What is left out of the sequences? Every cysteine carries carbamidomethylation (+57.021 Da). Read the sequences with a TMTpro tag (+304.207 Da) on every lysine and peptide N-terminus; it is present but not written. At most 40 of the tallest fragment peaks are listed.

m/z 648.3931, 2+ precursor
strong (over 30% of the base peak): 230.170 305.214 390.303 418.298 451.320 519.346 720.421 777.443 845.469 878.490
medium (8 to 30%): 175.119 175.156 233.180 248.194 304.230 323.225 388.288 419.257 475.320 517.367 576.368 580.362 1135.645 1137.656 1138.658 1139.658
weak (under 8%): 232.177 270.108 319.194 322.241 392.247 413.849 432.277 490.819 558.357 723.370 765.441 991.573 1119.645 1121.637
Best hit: LTGPGDK
How sure: high
Alternative assignments: n/a
Monoisotopic mass: 1294.7742 Da | Error: -2.0 ppm | Cleavages seen: 4 of 6 | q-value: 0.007
Peaks accounted for: 451.320: y(1); 720.421: y(4); 777.443: y(5); 878.490: y(6); 418.298: b(1); 519.346: b(2); 576.368: b(3); 845.469: b(6); 558.357: b(3)-H2O; 390.303: a(1); 270.108: int. PGD; 305.214: whole tag

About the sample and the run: Derived from Rattus norvegicus. Conditions of this sample: material: whole brain. The proteins underwent trypsin digestion. Fragmentation was carried out by HCD, with Orbitrap Fusion as the instrument.